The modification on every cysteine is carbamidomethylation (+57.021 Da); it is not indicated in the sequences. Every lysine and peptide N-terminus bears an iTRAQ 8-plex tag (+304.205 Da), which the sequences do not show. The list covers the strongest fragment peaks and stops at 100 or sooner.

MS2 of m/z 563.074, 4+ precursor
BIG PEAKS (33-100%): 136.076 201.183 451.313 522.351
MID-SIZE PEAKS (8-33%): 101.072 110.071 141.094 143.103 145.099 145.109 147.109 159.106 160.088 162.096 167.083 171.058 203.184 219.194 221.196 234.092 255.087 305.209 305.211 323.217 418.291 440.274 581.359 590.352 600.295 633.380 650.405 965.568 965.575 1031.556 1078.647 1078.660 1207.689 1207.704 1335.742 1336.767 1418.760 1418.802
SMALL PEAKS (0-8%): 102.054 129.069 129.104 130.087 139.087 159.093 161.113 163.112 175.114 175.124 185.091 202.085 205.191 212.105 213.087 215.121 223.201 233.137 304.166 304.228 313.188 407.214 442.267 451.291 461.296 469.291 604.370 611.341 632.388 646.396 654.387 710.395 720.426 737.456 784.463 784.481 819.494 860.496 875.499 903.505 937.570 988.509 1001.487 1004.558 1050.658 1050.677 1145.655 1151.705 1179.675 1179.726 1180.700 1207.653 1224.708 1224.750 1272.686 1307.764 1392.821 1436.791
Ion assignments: 451.313 y1, 522.351 y2, 650.405 y3, 611.341 y12(3+), 418.291 b1, 581.359 b2, 737.456 b3, 965.575 b5, 1078.660 b6, 1207.704 b7, 1335.742 b8, 1436.791 b9, 633.380 y3-NH3, 720.426 b3-NH3, 819.494 b4-NH3, 1418.802 b9-H2O, 710.395 b9-NH3(2+), 937.570 a5, 1050.658 a6, 101.072 Imm-Q, 102.054 Imm-E, 136.076 Imm-Y, 305.211 cleaved tag
Rank 1: LYRVELEQTYQAK - 0.99
PTMs: only the fixed ones; Molecular formula: C88[13C]14H165N25[15N]2O29; Calculated monoisotopic mass: 2248.2677 Da; Cleavages seen: 11 of 12; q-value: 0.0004; Taxon: Mus musculus

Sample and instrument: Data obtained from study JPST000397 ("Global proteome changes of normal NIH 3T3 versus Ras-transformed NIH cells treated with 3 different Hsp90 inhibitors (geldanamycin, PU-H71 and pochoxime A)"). The sample material stems from Mus musculus. Sample details: material: cultured fibroblast cells; time: 24 h treatment; medium: DMEM with 10% fetal bovine serum; mixed in run: normal NIH-3T3 and Ras-transformed NIH-3T3 cells treated with vehicle (DMSO), geldanamycin, PU-H71 or pochoxime A. The digesting enzyme was trypsin. The experiment used TripleTOF 5600 as its mass spectrometer.